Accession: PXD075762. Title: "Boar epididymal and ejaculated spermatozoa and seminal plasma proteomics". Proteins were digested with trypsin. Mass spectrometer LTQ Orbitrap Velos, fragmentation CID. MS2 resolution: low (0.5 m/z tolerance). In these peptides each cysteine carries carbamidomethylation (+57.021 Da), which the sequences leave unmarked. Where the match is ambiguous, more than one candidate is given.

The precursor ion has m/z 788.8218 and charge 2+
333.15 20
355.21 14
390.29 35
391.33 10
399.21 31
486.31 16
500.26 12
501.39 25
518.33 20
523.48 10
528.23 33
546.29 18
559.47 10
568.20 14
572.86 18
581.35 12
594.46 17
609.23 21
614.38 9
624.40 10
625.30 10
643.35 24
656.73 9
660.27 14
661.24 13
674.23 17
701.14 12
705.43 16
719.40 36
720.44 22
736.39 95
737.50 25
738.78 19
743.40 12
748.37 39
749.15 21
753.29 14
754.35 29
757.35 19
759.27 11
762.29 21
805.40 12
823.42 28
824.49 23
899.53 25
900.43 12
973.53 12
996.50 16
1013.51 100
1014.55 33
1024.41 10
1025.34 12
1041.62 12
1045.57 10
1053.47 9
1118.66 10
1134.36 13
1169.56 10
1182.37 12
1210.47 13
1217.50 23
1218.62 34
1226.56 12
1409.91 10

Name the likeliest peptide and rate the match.
* ETEGM(ox)NYW(diox)QGWK [90%]

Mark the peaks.
333.15 is y2, 390.29 is y3, 518.33 is y4, 736.39 is y5, 899.53 is y6, 1013.51 is y7, 1217.50 is y9, 500.26 is y4-H2O, 719.40 is y5-NH3, 996.50 is y7-NH3, 399.21 is b4-H2O, 546.29 is b5-H2O, 660.27 is b6-H2O, 823.42 is b7-H2O, 1169.56 is b9-H2O, 1226.56 is b10-H2O, 391.33 is y3 13C, 737.50 is y5 13C, 900.43 is y6 13C, 1014.55 is y7 13C

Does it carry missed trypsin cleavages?
Missed cleavages: none.

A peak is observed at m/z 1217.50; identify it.
The ion y9 accounts for m/z 1217.50: the last 9 residues (GMNYWQGWK), charge 1+.

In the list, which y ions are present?
y2, y3, y4, y5, y6, y7 and y9.